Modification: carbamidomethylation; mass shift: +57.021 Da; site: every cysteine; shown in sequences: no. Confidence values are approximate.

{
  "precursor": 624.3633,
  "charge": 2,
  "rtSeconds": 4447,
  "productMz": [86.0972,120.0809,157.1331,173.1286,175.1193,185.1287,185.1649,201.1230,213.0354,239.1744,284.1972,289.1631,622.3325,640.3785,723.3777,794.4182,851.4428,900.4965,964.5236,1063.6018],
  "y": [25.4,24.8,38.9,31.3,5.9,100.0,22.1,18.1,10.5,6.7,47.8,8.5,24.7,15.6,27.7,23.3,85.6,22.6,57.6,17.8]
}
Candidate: ALVLGATGYIGGR
Certainty: toss-up, 45%
Alternative assignments: ALVLGATGYLGGR - toss-up, 45%
Neutral mass: 1246.712 Da
Matched peaks (first sequence):
ion	m/z
immonium L/I	86.0972
a2	157.1331
y1	175.1193
b2	185.1287
b3	284.1972
y3	289.1631
y6	622.3325
y7	723.3777
y8	794.4182
y9	851.4428
y10	964.5236
y11	1063.6018

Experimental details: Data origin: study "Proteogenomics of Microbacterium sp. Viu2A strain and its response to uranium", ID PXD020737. Species sampled: Microbacterium sp. Experimental condition: strain: Viu2A. The sample was digested using trypsin. Mass spectrometer: Q Exactive HF.